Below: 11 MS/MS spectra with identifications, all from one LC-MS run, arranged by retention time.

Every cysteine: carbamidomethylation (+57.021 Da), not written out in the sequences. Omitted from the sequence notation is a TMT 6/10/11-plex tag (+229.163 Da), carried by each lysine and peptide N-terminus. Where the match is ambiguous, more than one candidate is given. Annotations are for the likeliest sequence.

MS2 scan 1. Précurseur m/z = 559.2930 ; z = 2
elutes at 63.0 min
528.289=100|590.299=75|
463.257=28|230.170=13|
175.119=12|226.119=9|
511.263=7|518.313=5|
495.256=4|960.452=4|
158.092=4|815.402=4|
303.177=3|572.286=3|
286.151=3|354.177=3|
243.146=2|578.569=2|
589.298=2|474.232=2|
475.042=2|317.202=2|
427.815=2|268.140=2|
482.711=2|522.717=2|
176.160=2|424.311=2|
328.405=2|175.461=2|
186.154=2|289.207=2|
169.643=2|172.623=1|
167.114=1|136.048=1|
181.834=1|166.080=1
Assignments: 158.09 -> y1-NH3, 175.12 -> y1, 226.12 -> int(PQ), 230.17 -> tag ion, 286.15 -> y2-NH3, 289.21 -> a1, 303.18 -> y2, 317.20 -> b1, 354.18 -> int(PQQ), 511.26 -> y4-NH3, 528.29 -> y4, 572.29 -> b4-H2O, 590.30 -> b4
Likeliest peptide: SGTDPQQR (95%)
Modifications: only the fixed ones | Error: -1.1 ppm | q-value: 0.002

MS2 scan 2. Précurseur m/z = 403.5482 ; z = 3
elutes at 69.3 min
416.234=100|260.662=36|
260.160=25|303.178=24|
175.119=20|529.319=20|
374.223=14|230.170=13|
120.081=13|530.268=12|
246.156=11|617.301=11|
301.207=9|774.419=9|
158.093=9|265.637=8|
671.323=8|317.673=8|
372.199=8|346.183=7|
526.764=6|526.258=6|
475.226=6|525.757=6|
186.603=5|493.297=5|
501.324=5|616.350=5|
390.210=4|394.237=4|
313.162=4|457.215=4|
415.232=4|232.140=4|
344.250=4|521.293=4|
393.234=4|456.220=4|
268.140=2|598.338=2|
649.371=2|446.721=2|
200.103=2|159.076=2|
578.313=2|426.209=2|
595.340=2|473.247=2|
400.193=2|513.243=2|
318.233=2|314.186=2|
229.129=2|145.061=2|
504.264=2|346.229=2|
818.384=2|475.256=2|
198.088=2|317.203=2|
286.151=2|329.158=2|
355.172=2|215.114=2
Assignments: 120.08 -> Imm-F, 158.09 -> y1-NH3, 175.12 -> y1, 215.11 -> y2-NH3, 230.17 -> tag ion, 232.14 -> y2, 317.20 -> b1, 329.16 -> y3-NH3, 346.18 -> y3, 346.23 -> a2, 374.22 -> b2, 400.19 -> int(REN), 446.72 -> y8^2, 457.22 -> y4-H2O, 475.23 -> y4, 493.30 -> a3, 521.29 -> b3, 578.31 -> b4, 671.32 -> y6-NH3, 818.38 -> y7-NH3
Likeliest peptide: SGFGRENGR (99%)
Modifications: only the fixed ones | Error: -2.7 ppm | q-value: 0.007

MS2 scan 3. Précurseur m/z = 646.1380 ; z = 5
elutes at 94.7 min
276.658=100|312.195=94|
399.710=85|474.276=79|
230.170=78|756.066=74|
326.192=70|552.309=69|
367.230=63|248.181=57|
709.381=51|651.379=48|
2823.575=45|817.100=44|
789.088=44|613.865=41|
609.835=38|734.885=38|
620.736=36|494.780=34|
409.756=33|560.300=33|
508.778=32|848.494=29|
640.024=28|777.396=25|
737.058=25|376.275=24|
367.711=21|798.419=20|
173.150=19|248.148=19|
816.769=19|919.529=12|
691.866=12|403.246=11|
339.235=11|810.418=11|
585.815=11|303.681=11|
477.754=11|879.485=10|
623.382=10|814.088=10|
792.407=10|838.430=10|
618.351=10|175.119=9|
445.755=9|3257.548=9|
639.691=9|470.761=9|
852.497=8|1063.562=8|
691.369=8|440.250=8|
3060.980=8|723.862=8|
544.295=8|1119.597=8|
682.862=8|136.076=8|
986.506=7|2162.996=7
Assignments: 136.08 -> Imm-Y, 175.12 -> y1, 230.17 -> tag ion, 248.15 -> b2^2, 276.66 -> b3^2, 326.19 -> b4^2, 339.24 -> a1, 367.23 -> b1, 399.71 -> b5^2, 409.76 -> y5^2, 474.28 -> y6^2, 477.75 -> b7^2, 552.31 -> b3, 560.30 -> y8^2, 609.84 -> y9^2, 623.38 -> a4, 651.38 -> b4, 682.86 -> y10-NH3^2, 691.37 -> y10^2, 691.87 -> y10^2 isotope, 709.38 -> y15^3, 734.89 -> y11^2, 777.40 -> y17^3, 792.41 -> y12^2, 798.42 -> b5, 810.42 -> y18^3, 1063.56 -> y15^2, 1119.60 -> y8
Likeliest peptide: HQGVM[+15.9949]VGM[+15.9949]GQKDSYVGDEAQSKR (99%)
Modifications: oxidation on M5 and oxidation on M8 | Error: +1.8 ppm | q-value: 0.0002

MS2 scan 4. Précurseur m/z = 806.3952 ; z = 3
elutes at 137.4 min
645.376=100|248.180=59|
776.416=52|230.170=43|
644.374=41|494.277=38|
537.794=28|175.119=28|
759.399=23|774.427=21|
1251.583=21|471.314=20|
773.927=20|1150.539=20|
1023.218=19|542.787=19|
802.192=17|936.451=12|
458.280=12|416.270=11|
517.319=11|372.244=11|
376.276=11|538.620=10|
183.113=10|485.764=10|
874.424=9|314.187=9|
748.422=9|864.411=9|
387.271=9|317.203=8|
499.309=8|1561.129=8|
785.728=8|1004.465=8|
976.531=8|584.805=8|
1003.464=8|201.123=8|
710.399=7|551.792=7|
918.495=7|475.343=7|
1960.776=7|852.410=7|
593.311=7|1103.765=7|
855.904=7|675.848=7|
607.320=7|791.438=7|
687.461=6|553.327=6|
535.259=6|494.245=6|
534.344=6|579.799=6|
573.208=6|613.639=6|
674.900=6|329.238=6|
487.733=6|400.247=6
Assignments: 175.12 -> y1, 230.17 -> tag ion, 317.20 -> b1, 387.27 -> y3, 416.27 -> b2, 499.31 -> b3-H2O, 517.32 -> b3, 644.37 -> y5, 645.38 -> b4, 748.42 -> a5, 759.40 -> y6, 776.42 -> b5, 874.42 -> y7, 1003.46 -> y8, 1004.47 -> y8 isotope, 1150.54 -> y9, 1251.58 -> y10
Likeliest peptide: SVTQMVM[+15.9949]GSTFEDDQEVIR (90%)
Modifications: oxidation on M7 | Error: +7.6 ppm | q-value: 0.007

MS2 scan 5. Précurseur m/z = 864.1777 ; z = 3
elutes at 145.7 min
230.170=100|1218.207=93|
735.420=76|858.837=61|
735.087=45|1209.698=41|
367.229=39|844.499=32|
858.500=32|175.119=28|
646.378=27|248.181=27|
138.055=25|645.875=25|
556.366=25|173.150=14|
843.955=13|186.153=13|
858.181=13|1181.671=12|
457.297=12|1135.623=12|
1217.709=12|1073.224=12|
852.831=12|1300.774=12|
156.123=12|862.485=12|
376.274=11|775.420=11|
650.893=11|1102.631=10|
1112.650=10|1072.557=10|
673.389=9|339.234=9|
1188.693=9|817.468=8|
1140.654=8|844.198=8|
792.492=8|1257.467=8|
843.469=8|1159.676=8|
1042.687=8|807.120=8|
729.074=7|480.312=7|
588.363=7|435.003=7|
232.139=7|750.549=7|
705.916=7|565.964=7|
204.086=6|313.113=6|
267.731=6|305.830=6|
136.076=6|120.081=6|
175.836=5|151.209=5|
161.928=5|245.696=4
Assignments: 175.12 -> y1, 230.17 -> tag ion, 232.14 -> y2, 339.23 -> a1, 367.23 -> b1, 480.31 -> b2, 588.36 -> b8^2, 645.88 -> b9^2, 646.38 -> b9^2 isotope, 650.89 -> y9^2, 792.49 -> b5, 843.47 -> y12^2, 858.18 -> precursor-H2O^3, 858.50 -> precursor-NH3^3, 858.84 -> precursor-NH3^3 isotope, 1042.69 -> y7, 1112.65 -> y17^2, 1300.77 -> y9
Likeliest peptide: HLQLAIRNDEELNKLLGR (99%)
Modifications: only the fixed ones | Error: -0.3 ppm | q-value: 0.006

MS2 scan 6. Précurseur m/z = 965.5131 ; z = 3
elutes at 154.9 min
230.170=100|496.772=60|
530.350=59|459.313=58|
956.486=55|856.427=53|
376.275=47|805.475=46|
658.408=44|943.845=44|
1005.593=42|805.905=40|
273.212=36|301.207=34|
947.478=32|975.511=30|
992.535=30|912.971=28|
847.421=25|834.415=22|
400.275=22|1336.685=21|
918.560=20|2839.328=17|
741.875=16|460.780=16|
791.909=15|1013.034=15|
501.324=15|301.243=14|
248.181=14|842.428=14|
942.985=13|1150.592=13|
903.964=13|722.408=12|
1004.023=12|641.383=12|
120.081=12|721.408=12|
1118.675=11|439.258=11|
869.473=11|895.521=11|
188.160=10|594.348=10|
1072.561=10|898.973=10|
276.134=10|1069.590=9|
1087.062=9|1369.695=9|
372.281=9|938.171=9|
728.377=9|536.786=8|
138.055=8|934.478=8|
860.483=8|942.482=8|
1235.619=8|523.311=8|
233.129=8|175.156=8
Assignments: 120.08 -> Imm-F, 230.17 -> tag ion, 273.21 -> a1, 276.13 -> int(FQ), 301.21 -> b1, 372.28 -> a2, 376.28 -> y1, 400.28 -> b2, 439.26 -> b6^2, 459.31 -> y2-CH4SO, 496.77 -> b7^2, 501.32 -> b3, 523.31 -> y2, 530.35 -> y3-CH4SO, 536.79 -> b8-NH3^2, 594.35 -> y3, 658.41 -> y4-CH4SO, 721.41 -> b5, 722.41 -> y4, 741.88 -> b11^2, 805.48 -> y5-CH4SO, 805.91 -> b12^2, 847.42 -> b13-H2O^2, 856.43 -> b13^2, 860.48 -> b6-NH3, 869.47 -> y5, 903.96 -> b14-H2O^2, 912.97 -> b14^2, 918.56 -> y6-CH4SO, 942.99 -> y14-NH3^2, 943.85 -> precursor-CH4SO^3, 947.48 -> b15-H2O^2, 956.49 -> b15^2, 975.51 -> b7-NH3, 992.54 -> b7, 1004.02 -> b16-H2O^2, 1005.59 -> y7-CH4SO, 1013.03 -> b16^2, 1069.59 -> y7, 1072.56 -> b8-NH3, 1087.06 -> y16^2, 1118.68 -> y8-CH4SO, 1150.59 -> b18^2, 1235.62 -> b9-NH3, 1336.69 -> b10-NH3
Likeliest peptide: AVTGYRDPYTEQTISLFQAM[+15.9949]K isolated at M+1 (90%)
Modifications: oxidation on M20

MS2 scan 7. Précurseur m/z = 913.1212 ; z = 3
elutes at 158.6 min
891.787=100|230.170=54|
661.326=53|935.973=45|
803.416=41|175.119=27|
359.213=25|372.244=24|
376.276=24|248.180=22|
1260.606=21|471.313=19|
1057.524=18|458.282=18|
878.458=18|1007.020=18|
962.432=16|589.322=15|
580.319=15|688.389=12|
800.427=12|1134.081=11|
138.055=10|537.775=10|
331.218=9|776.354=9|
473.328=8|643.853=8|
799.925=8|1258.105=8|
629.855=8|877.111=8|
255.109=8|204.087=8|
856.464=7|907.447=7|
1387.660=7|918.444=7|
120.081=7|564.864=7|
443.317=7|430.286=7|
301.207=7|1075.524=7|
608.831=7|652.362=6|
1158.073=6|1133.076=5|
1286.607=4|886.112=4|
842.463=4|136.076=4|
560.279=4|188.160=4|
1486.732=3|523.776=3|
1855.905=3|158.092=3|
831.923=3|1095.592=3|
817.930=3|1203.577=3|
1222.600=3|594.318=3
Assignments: 158.09 -> y1-NH3, 175.12 -> y1, 230.17 -> tag ion, 331.22 -> a1, 359.21 -> b1, 430.29 -> a2, 458.28 -> b2, 537.78 -> b7^2, 560.28 -> y5, 589.32 -> b3, 594.32 -> b8^2, 643.85 -> b9^2, 661.33 -> y6, 688.39 -> b4, 776.35 -> y7, 803.42 -> b5, 831.92 -> b12^2, 891.79 -> precursor-CH4SO^3, 907.45 -> precursor-NH3^3, 918.44 -> b6, 962.43 -> y8, 1057.52 -> b7-NH3, 1075.52 -> y9, 1203.58 -> y10, 1286.61 -> y11-CH4SO, 1387.66 -> y12-CH4SO, 1486.73 -> y13-CH4SO
Likeliest peptide: EVMVDDRLVTM[+15.9949]QIWDTAGQER (99%)
Modifications: oxidation on M11 | Error: +0.1 ppm | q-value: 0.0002

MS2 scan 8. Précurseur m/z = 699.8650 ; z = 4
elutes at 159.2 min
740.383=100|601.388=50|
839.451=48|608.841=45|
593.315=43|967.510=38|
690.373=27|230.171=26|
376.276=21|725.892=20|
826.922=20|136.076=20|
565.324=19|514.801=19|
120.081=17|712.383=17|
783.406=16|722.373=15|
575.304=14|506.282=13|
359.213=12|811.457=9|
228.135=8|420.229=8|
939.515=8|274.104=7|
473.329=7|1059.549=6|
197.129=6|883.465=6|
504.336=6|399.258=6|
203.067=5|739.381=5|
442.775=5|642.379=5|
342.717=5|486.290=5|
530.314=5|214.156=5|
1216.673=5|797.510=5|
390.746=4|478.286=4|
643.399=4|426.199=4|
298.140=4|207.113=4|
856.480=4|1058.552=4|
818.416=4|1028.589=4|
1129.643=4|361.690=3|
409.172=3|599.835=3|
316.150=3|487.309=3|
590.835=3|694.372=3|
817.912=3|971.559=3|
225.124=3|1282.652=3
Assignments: 120.08 -> Imm-F, 136.08 -> Imm-Y, 203.07 -> int(SD), 228.14 -> int(VQ), 230.17 -> tag ion, 274.10 -> int(SDA), 298.14 -> int(LSD-H2O), 316.15 -> int(LSD), 359.21 -> b1, 376.28 -> y1, 409.17 -> int(YSTG), 478.29 -> a2, 487.31 -> y2-NH3, 504.34 -> y2, 506.28 -> b2, 565.32 -> a3, 575.30 -> b3-H2O, 593.32 -> b3, 601.39 -> y3, 690.37 -> y11-CH4SO^2, 712.38 -> a4, 722.37 -> y11^2, 740.38 -> b4, 797.51 -> y5-CH4SO, 811.46 -> a5, 839.45 -> b5, 939.52 -> a6, 967.51 -> b6, 1028.59 -> y8-CH4SO, 1129.64 -> y9-CH4SO, 1216.67 -> y10-CH4SO, 1282.65 -> b9
Likeliest peptide: EFSFVQLSDAYSTGSSLM[+15.9949]PQK (90%)
Modifications: oxidation on M18 | Error: +7.7 ppm | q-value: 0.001

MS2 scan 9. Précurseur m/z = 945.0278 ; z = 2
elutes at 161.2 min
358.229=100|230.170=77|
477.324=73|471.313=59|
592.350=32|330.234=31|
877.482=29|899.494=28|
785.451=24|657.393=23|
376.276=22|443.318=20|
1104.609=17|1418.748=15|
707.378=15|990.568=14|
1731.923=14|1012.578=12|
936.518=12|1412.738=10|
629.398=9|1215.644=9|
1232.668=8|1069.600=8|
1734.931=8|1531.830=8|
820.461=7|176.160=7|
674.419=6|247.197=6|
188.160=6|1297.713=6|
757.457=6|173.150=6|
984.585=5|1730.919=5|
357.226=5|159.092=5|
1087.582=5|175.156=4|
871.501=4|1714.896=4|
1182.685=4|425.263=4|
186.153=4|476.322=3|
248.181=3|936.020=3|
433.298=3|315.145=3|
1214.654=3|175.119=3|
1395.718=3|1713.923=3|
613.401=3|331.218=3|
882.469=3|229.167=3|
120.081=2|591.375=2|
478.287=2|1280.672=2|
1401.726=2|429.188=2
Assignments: 159.09 -> Imm-W, 230.17 -> tag ion, 315.15 -> int(WQ), 330.23 -> a1, 358.23 -> b1, 376.28 -> y1, 429.19 -> int(WQN), 443.32 -> a2, 471.31 -> b2, 477.32 -> y2, 592.35 -> y3, 629.40 -> a3, 657.39 -> b3, 707.38 -> y4, 757.46 -> a4, 785.45 -> b4, 820.46 -> y5, 871.50 -> a5, 877.48 -> y6, 882.47 -> b5-NH3, 899.49 -> b5, 936.02 -> precursor-H2O^2, 936.52 -> precursor-NH3^2, 984.59 -> a6, 990.57 -> y7, 1012.58 -> b6, 1069.60 -> b7, 1087.58 -> y8-NH3, 1104.61 -> y8, 1182.69 -> b8, 1214.65 -> y9-H2O, 1215.64 -> y9-NH3, 1232.67 -> y9, 1297.71 -> b9, 1395.72 -> b10-NH3, 1401.73 -> y10-NH3, 1412.74 -> b10, 1418.75 -> y10, 1531.83 -> y11
Likeliest peptide: QIWQNLGLDDTK (99%)
Modifications: only the fixed ones | Error: -2.6 ppm | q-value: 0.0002

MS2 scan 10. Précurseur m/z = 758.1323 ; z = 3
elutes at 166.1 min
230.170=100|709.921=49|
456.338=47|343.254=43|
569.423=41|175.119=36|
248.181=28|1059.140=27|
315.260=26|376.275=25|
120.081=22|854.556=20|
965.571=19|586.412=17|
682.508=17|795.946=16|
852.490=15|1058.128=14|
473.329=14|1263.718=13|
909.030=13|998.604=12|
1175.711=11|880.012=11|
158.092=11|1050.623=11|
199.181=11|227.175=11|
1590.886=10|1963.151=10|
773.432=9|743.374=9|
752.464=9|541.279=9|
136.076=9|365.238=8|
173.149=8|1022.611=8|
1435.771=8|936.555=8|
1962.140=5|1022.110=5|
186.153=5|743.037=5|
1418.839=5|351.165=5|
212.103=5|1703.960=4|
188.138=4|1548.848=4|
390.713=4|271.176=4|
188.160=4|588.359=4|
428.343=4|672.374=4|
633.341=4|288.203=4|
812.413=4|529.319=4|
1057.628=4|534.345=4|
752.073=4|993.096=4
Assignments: 158.09 -> y1-NH3, 175.12 -> y1, 199.18 -> int(LL-CO), 227.18 -> int(LL), 230.17 -> tag ion, 271.18 -> y2-NH3, 288.20 -> y2, 315.26 -> a1, 343.25 -> b1, 428.34 -> a2, 456.34 -> b2, 569.42 -> b3, 588.36 -> y8^2, 682.51 -> b4, 709.92 -> y11^2, 752.46 -> precursor-NH3^3, 795.95 -> y13^2, 852.49 -> y14^2, 854.56 -> b6, 880.01 -> b13^2, 909.03 -> y15^2, 936.56 -> b14^2, 965.57 -> y16^2, 993.10 -> b15^2, 998.60 -> b8, 1175.71 -> y8, 1418.84 -> y11, 1590.89 -> y13, 1703.96 -> y14
Likeliest peptide: LLLIGDSGVGKSCLLLR (99%)
Modifications: only the fixed ones | Error: -0.1 ppm | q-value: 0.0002

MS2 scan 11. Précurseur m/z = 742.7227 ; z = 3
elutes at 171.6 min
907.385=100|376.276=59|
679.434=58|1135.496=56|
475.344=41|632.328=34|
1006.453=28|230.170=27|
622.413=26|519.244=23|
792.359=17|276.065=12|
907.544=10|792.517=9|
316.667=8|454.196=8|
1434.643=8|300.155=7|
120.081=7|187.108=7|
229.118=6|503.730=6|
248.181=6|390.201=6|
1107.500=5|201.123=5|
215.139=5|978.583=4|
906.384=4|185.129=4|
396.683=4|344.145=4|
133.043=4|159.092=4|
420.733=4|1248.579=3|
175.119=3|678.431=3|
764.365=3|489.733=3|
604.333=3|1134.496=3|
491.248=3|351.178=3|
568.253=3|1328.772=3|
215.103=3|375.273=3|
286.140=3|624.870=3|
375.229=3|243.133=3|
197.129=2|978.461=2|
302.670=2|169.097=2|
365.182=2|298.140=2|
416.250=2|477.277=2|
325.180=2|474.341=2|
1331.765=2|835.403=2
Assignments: 120.08 -> Imm-F, 133.04 -> Imm-C(cam), 185.13 -> int(LA), 187.11 -> int(DV-CO), 201.12 -> int(VE-CO), 215.10 -> int(DV), 215.14 -> int(EL-CO), 229.12 -> int(VE), 230.17 -> tag ion, 243.13 -> int(EL), 276.07 -> int(CD), 286.14 -> int(DLG), 300.16 -> int(LAD), 344.15 -> int(DVE), 376.28 -> y1, 390.20 -> b1, 475.34 -> y2, 491.25 -> a2, 519.24 -> b2, 604.33 -> a3, 622.41 -> y3, 632.33 -> b3, 679.43 -> y4, 764.37 -> a4, 792.36 -> b4, 792.52 -> y5, 907.39 -> b5, 907.54 -> y6, 978.46 -> a6, 978.58 -> y7, 1006.45 -> b6, 1107.50 -> a7, 1135.50 -> b7, 1248.58 -> b8, 1434.64 -> b10
Likeliest peptide: CELCDVELADLGFVK (99%)
Modifications: only the fixed ones | Error: -0.7 ppm | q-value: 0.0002

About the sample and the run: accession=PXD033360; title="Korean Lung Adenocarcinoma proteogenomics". The sample comes from Homo sapiens. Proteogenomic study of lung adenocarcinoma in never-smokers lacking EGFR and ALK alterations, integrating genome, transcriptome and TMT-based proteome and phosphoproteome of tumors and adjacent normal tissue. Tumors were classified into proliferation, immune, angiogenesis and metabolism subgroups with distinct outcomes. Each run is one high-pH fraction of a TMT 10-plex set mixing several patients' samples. Conditions of this sample: material: lung tissue; clinical group: never-smoker lung adenocarcinoma without EGFR or ALK alteration; extract: tryptic peptides, high-pH reversed-phase fraction, global proteome; fraction: 10. The peptides result from digestion with trypsin. Run on Q Exactive, fragmented with HCD.